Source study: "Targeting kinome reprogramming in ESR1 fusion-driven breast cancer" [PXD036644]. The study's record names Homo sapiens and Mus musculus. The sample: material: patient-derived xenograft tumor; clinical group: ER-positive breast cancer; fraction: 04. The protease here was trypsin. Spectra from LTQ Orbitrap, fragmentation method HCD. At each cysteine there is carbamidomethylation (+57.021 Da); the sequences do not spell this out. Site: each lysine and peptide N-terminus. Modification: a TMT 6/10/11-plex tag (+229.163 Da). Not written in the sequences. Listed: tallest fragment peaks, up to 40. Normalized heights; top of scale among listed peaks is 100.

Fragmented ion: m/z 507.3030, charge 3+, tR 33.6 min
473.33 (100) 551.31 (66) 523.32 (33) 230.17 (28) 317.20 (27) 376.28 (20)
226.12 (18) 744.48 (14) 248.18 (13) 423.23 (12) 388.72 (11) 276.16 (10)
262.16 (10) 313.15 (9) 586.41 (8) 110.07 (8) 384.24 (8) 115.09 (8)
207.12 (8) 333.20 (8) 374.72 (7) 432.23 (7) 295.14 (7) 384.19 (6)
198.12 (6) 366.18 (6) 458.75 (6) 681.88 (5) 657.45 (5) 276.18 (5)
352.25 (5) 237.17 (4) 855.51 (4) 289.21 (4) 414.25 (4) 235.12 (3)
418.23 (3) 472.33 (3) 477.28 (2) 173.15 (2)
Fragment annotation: 376.28 = y1; 473.33 = y2; 237.17 = y2^2; 586.41 = y3; 657.45 = y4; 744.48 = y5; 317.20 = b1; 414.25 = b2; 551.31 = b3; 276.16 = b3^2; 388.72 = b5^2; 432.23 = b6^2; 855.51 = y6-NH3; 423.23 = b6-H2O^2; 458.75 = b7-H2O^2; 289.21 = a1; 523.32 = a3; 198.12 = int(PQ-CO); 207.12 = int(PH-CO); 226.12 = int(PQ); 235.12 = int(PH); 295.14 = int(PQS-H2O); 313.15 = int(PQS); 384.19 = int(PQSA); 110.07 = Imm-H; 230.17 = tag ion
Best candidate: SPHPQSALPK - 99%
Chemical formula: C63[13C]8H116N16[15N]2O18
Mass error: -3.4 ppm
Explained intensity: 84%
Backbone bonds with an ion: 8 of 9
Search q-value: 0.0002
Species: Mus musculus
Neutral mass: 1518.887 Da
Stretches of unproven order: P4-Q5